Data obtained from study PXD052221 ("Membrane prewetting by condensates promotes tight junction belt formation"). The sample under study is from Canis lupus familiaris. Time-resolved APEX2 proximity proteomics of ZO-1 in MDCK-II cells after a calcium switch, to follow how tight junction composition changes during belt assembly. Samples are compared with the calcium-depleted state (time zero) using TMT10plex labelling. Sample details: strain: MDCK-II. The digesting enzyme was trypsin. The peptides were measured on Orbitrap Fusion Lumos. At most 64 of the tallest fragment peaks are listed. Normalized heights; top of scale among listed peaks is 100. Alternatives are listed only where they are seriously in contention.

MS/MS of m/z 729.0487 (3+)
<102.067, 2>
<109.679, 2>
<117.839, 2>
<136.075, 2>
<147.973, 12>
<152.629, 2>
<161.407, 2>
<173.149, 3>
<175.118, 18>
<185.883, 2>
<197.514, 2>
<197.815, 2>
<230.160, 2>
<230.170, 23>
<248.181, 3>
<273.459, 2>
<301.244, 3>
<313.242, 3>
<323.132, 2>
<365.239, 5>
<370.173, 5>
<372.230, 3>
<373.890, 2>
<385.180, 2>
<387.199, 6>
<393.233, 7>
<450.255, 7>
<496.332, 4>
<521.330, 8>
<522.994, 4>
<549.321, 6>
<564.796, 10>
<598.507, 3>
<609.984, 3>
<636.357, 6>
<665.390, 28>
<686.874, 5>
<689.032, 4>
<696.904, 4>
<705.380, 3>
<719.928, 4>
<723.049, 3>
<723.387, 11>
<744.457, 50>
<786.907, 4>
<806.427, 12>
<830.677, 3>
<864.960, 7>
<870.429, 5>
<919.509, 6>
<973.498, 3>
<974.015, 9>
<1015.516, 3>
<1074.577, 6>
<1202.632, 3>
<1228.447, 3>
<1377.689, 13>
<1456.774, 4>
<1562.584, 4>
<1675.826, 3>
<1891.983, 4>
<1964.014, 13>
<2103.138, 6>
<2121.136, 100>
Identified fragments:
- 744.457: y4
- 230.170: tag ion
- 175.118: y1
- 1377.689: b11-CH4SO
- 806.427: b6-CH4SO
- 723.387: b5
- 521.330: a3
- 450.255: b2
- 393.233: b1
- 919.509: b7-CH4SO
- 549.321: b3
- 636.357: b4
- 387.199: y3
- 1074.577: y7
- 870.429: b6
- 365.239: a1
- 370.173: y3-NH3
- 705.380: b5-H2O
- 1202.632: y8
- 723.049: precursor-H2O^3+
- 136.075: immonium Y
Assignment: (tmt)-YGVSSM(ox)IQSQDK(tmt)PDR, 99%
Molecular formula: C87[13C]8H155N23[15N]2O31S | Calculated monoisotopic mass: 2184.1251 Da | Intensity explained: 41% | Backbone bonds with an ion: 11 of 14 | Order not fixed by the main ion series: S9-D11, P13-D14